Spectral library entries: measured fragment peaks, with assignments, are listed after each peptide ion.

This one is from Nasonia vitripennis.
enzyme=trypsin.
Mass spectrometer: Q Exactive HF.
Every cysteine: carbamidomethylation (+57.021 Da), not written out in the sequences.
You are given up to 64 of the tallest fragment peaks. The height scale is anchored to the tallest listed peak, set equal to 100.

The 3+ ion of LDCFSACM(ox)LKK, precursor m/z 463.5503
mz:102.055 int:13
mz:110.071 int:6
mz:120.081 int:100 "imm. F"
mz:129.102 int:49 "y1-H2O"
mz:130.086 int:24 "y1-NH3"
mz:133.043 int:32 "imm. C(cam)"
mz:133.061 int:34
mz:136.075 int:30
mz:147.112 int:44 "y1"
mz:155.081 int:9
mz:159.076 int:5
mz:173.092 int:33
mz:175.118 int:6
mz:183.112 int:33
mz:187.143 int:35
mz:197.127 int:5
mz:201.087 int:18
mz:201.122 int:35 "a2"
mz:215.138 int:15
mz:217.097 int:5
mz:229.118 int:25 "b2"
mz:248.068 int:6
mz:249.122 int:15
mz:259.038 int:10
mz:275.206 int:16 "y2"
mz:276.064 int:46
mz:280.111 int:37
mz:294.180 int:16
mz:308.104 int:11
mz:332.122 int:13
mz:356.069 int:10
mz:359.027 int:14
mz:360.028 int:37
mz:361.027 int:17
mz:427.216 int:6 "y7++"
mz:430.088 int:26
mz:431.086 int:16
mz:468.749 int:5 "y8-CH4SO++"
mz:500.753 int:20 "y8++"
mz:535.324 int:5 "y4"
mz:536.310 int:5
mz:548.764 int:15 "y9-CH4SO++"
mz:559.284 int:5
mz:572.256 int:6 "y9-NH3++"
mz:580.767 int:22 "y9++"
mz:583.249 int:5
mz:591.285 int:6
mz:606.278 int:15 "y10-CH4SO++"
mz:623.341 int:4
mz:631.355 int:6 "y5-CH4SO"
mz:638.277 int:31 "y10++"
mz:647.342 int:6
mz:648.346 int:18
mz:695.363 int:18 "y5"
mz:702.391 int:11 "y6-CH4SO"
mz:706.331 int:12
mz:712.301 int:18
mz:724.382 int:33
mz:766.395 int:23 "y6"
mz:777.373 int:6
mz:789.424 int:32 "y7-CH4SO"
mz:853.423 int:61 "y7"
mz:936.492 int:14 "y8-CH4SO"
mz:1000.486 int:28 "y8"
Probability correct: 0.99

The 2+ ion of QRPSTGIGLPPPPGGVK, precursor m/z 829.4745
mz:126.055 int:11
mz:129.102 int:21 "y1-H2O"
mz:130.086 int:8 "y1-NH3"
mz:136.076 int:7
mz:138.055 int:16
mz:147.112 int:15 "y1"
mz:168.065 int:9
mz:175.118 int:21
mz:186.076 int:5
mz:204.086 int:20
mz:258.145 int:4
mz:268.139 int:8 "b2-NH3"
mz:272.172 int:8
mz:285.166 int:15 "b2"
mz:303.212 int:14
mz:373.208 int:5
mz:377.182 int:5
mz:455.756 int:7 "b9++"
mz:457.280 int:7 "y5"
mz:503.261 int:5 "int. PPPPGG"
mz:504.284 int:16 "b10++"
mz:536.318 int:4 "y12-NH3++"
mz:552.813 int:9 "b11++"
mz:554.328 int:33 "y6"
mz:561.298 int:13
mz:601.337 int:8 "b12++"
mz:602.333 int:8
mz:627.343 int:4
mz:651.381 int:28 "y7"
mz:714.864 int:5
mz:728.397 int:6
mz:730.418 int:4
mz:740.408 int:6 "b7"
mz:748.434 int:90 "y8"
mz:756.416 int:5 "b16++"
mz:796.890 int:5
mz:797.422 int:11 "b8"
mz:798.437 int:5
mz:811.439 int:7
mz:812.431 int:5
mz:820.469 int:37 "precursor-H2O++"
mz:820.960 int:86 "precursor-NH3++"
mz:882.515 int:32 "a9"
mz:892.494 int:4 "b9-H2O"
mz:893.484 int:8 "b9-NH3"
mz:910.508 int:100 "b9"
mz:918.544 int:4 "y10"
mz:926.104 int:4
mz:974.495 int:5
mz:975.488 int:5
mz:1007.561 int:13 "b10"
mz:1031.537 int:4
mz:1097.587 int:10
mz:1104.610 int:10 "b11"
mz:1287.738 int:6
mz:1317.626 int:27
mz:1355.698 int:10
mz:1356.682 int:6
mz:1373.774 int:13 "y15"
mz:1449.736 int:7
mz:1483.753 int:9
mz:1484.775 int:6
mz:1512.825 int:6
mz:1652.812 int:13
Probability correct: 0.99